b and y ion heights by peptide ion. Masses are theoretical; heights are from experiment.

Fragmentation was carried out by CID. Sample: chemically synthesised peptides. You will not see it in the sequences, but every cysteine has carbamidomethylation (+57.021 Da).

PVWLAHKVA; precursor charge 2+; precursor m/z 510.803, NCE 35
466.279   100 "b8^2"
416.745   23 "b7^2"
824.478   19 "y7"
496.292   18 "b4"
832.483   12 "b7"
454.277   9 "y4"
197.128   8 "b2"
383.208   8 "b3"
525.314   6 "y5"
638.398   6 "y6"
412.742   5 "y7^2"
317.218   4 "y3"
462.277   3 "y8^2"
567.329   3 "b5"
704.388   3 "b6"
189.123   1 "y2"
227.642   1 "y4^2"

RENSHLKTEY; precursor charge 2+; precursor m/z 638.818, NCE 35
548.281   100 "b9^2"
540.266   47 "y4"
865.464   46 "b7"
433.236   44 "b7^2"
737.369   40 "b6"
624.285   38 "b5"
483.759   22 "b8^2"
312.646   10 "b5^2"
369.188   7 "b6^2"
400.194   5 "b3"
412.171   5 "y3"
653.350   4 "y5"
487.226   3 "b4"
966.512   3 "b8"
991.484   3 "y8"
286.151   2 "b2"
311.124   2 "y2"
560.767   2 "y9^2"
1120.527   2 "y9"
496.246   1 "y8^2"
790.409   1 "y6"
877.441   1 "y7"

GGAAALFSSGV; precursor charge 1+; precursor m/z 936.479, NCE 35
819.400   100 "b10"
588.314   94 "b7"
762.378   80 "b9"
675.346   53 "b8"
441.246   25 "b6"
609.324   22 "y6"
496.240   21 "y5"
680.361   11 "y7"
751.398   8 "y8"
328.162   4 "b5"
822.436   4 "y9"
879.457   3 "y10"
349.172   2 "y4"

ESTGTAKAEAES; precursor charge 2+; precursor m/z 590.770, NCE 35
538.249   100 "b11^2"
473.727   29 "b10^2"
875.411   13 "b9"
946.448   13 "b10"
547.236   12 "b6"
705.341   12 "y7"
506.209   10 "y5"
526.249   9 "y11^2"
217.082   8 "b2"
634.304   7 "y6"
863.411   7 "y9"
964.458   7 "y10"
306.130   6 "y3"
746.368   6 "b8"
235.092   4 "y2"
476.199   4 "b5"
482.733   4 "y10^2"
806.389   4 "y8"
435.172   3 "y4"
373.688   2 "b8^2"
1075.490   2 "b11"
675.331   1 "b7"

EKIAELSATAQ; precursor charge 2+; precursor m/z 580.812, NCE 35
1014.547   100 "b10"
477.230   75 "y5"
571.309   70 "b5"
684.393   55 "b6"
507.777   48 "b10^2"
719.357   25 "y7"
390.198   22 "y4"
590.314   22 "y6"
771.425   22 "b7"
943.509   22 "b9"
442.266   18 "b4"
842.462   18 "b8"
218.114   15 "y2"
319.161   15 "y3"
516.290   15 "y10^2"
903.478   12 "y9"
790.394   10 "y8"
258.145   8 "b2"
371.229   8 "b3"
472.258   5 "b9^2"

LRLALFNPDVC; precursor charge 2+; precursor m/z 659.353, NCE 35
828.509   100 "b7"
490.197   98 "y4"
1139.657   69 "b10"
714.466   49 "b6"
570.332   45 "b10^2"
604.240   39 "y5"
1040.589   22 "b9"
567.398   21 "b5"
278.117   13 "y2"
454.314   12 "b4"
751.308   12 "y6"
520.798   10 "b9^2"
864.392   6 "y7"
1048.513   5 "y9"
602.811   3 "y10^2"
270.192   2 "b2"
383.277   2 "b3"
393.144   1 "y3"
414.758   1 "b7^2"
463.285   1 "b8^2"
925.562   1 "b8"

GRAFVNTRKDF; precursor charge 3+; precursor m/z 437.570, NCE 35
432.235   100 "b4"
573.312   92 "b10^2"
515.799   51 "b9^2"
531.304   19 "b5"
549.291   19 "y9^2"
166.086   16 "y1"
565.309   14 "y4"
390.704   11 "y6^2"
780.400   11 "y6"
281.113   8 "y2"
451.751   8 "b8^2"
666.357   8 "y5"
333.682   5 "y5^2"
645.347   5 "b6"
214.130   3 "b2"
373.701   3 "b7^2"
409.208   3 "y3"
513.772   3 "y8^2"

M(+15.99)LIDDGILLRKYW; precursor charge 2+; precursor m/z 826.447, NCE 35
1048.630   100 "y8"
724.403   65 "b12^2"
1163.657   39 "y9"
878.525   32 "y6"
1278.684   29 "y10"
604.265   26 "b5"
652.357   23 "y4"
374.211   19 "b3"
696.388   19 "y11^2"
765.441   19 "y5"
1284.734   13 "b11"
368.160   10 "y2"
489.238   10 "b4"
582.332   10 "y9^2"
642.871   10 "b11^2"
1156.639   10 "b10"
1391.768   10 "y11"
261.127   6 "b2"
496.255   6 "y3"
524.819   6 "y8^2"
639.846   6 "y10^2"
774.370   6 "b7"
991.609   6 "y7"
661.286   3 "b6"
887.454   3 "b8"
1000.538   3 "b9"